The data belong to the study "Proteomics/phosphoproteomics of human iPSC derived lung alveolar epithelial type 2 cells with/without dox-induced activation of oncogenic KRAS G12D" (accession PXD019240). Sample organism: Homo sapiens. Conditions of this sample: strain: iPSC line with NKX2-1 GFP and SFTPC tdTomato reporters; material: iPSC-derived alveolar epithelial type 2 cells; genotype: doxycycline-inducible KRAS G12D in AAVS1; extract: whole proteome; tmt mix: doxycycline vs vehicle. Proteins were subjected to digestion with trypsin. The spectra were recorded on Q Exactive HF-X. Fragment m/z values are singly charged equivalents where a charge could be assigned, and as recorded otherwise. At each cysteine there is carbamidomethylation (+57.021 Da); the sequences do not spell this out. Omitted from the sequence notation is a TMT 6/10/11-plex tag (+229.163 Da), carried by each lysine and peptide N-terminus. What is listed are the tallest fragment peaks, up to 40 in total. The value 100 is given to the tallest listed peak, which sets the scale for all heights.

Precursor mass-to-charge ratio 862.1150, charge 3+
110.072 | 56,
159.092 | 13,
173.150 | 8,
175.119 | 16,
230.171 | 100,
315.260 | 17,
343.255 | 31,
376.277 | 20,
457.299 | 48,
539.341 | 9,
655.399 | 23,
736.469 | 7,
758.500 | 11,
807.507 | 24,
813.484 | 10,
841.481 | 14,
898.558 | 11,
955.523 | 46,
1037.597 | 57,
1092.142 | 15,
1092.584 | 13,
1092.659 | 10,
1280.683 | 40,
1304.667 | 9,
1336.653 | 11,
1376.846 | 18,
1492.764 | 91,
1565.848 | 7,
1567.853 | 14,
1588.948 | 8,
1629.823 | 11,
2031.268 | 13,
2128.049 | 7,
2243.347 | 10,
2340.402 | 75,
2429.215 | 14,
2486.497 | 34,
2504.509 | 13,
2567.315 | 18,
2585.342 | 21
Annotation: 175.12 is y1, 736.47 is y4, 807.51 is y5, 1037.60 is y7, 1280.68 is y9, 1492.76 is y11, 1629.82 is y12, 2128.05 is y16, 343.26 is b1, 457.30 is b2, 655.40 is b4, 841.48 is b5, 955.52 is b6, 1092.58 is b7, 1304.67 is b9, 315.26 is a1, 813.48 is a5, 110.07 is imm(H), 159.09 is imm(W), 230.17 is whole tag
Best hit: LNPTWNHPDQDTEAGFKR [very strong, 99%]
Mods: only the fixed ones
Chemical formula: C109[13C]8H176N30[15N]2O34
Calculated monoisotopic mass: 2583.3236 Da
Explained intensity: 65%
Protein: MYG1 exonuclease (MYG1, Q9HB07)